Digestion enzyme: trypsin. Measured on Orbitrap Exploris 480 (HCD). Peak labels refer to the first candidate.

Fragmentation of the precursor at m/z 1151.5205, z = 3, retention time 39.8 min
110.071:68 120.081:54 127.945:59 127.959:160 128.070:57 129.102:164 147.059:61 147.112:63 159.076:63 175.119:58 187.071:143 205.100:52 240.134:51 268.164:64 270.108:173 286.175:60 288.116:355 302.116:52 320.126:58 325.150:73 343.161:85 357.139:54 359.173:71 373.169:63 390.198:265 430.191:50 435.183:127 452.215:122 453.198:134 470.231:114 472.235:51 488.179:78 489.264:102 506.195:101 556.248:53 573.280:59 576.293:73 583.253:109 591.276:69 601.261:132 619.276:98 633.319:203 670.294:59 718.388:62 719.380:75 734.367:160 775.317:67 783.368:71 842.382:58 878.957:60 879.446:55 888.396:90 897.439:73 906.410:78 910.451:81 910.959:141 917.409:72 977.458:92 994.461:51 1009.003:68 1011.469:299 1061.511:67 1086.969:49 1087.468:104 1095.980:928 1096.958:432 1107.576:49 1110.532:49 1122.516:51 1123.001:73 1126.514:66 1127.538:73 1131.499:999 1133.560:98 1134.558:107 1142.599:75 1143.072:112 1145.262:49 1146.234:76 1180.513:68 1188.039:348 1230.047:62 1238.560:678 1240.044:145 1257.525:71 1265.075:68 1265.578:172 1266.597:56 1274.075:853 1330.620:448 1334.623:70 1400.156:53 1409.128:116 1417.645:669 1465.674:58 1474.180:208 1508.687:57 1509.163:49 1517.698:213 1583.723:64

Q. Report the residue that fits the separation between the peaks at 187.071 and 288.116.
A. The distance between the peaks is 101.045, which fits the residue mass of threonine (T), 101.048.

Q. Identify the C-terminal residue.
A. Lysine, i.e. K.

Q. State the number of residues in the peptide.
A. Peptide length = 30 residues.

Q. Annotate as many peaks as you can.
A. {"y1-H2O": 129.102, "y1": 147.112, "a2": 159.076, "b2": 187.071, "LAT-H2O internal": 268.164, "b3-H2O": 270.108, "LAT internal": 286.175, "b3": 288.116, "TMS-H2O internal": 302.116, "TMS internal": 320.126, "VNE-H2O internal": 325.150, "VNE internal": 343.161, "y7-NH3++": 359.173, "y3-NH3": 373.169, "y3": 390.198, "SVNE internal": 430.191, "y4-NH3": 472.235, "b5-H2O": 488.179, "y4": 489.264, "b5": 506.195, "y5": 576.293, "a6": 591.276, "b6-H2O": 601.261, "b6": 619.276, "y6": 633.319, "y7": 734.367, "b7-H2O": 775.317, "b8-H2O": 888.396, "y8": 897.439, "b8": 906.410, "y15++": 917.409, "b9": 977.458, "y9-NH3": 994.461, "y9": 1011.469, "y18-H2O++": 1086.969, "y18-NH3++": 1087.468, "y18++": 1095.980, "y19-NH3++": 1123.001, "y10": 1126.514, "y19++": 1131.499, "y20++": 1188.039, "y21-NH3++": 1230.047, "y21++": 1238.560, "y11": 1257.525, "y22-H2O++": 1265.075, "y22-NH3++": 1265.578, "y22++": 1274.075, "y23++": 1330.620, "y24-NH3++": 1409.128, "y24++": 1417.645, "y25-NH3++": 1465.674, "y25++": 1474.180, "y26-H2O++": 1508.687, "y26-NH3++": 1509.163, "y26++": 1517.698}

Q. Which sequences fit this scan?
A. GETMSLC[Propionamide]LATLAPMEERQYMDNYTGSVNEK, 0.90

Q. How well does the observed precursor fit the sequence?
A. The calculated m/z equals 1151.5207; accordingly, the error equals -0.2 ppm.

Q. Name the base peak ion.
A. The ion y19++ gives the peak at m/z 1131.499; it corresponds to the last 19 residues (APMEERQYMDNYTGSVNEK), charge 2+.